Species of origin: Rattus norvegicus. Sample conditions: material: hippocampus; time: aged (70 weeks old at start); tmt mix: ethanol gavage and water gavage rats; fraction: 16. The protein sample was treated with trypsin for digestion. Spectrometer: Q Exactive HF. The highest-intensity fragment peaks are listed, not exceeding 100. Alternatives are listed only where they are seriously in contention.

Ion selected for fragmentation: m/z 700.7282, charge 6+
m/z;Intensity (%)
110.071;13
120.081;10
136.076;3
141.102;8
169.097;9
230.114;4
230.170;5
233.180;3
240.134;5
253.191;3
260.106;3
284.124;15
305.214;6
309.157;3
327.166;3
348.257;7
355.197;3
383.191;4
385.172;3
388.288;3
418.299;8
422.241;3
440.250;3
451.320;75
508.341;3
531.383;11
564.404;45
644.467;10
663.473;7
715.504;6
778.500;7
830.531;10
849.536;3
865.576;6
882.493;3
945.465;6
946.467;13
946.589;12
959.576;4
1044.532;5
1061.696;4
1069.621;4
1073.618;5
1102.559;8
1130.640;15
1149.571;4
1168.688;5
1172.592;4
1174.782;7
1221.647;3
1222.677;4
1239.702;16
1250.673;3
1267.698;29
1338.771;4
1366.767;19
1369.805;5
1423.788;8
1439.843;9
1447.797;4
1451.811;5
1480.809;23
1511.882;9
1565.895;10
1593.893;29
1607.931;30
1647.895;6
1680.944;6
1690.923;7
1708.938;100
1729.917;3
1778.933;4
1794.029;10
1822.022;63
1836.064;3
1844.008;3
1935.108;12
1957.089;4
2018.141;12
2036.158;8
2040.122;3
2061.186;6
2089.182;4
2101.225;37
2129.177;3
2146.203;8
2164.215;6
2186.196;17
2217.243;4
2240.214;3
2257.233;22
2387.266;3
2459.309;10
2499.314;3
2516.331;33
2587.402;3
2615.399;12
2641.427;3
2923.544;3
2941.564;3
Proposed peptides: none found
Observed mass: 4198.326 Da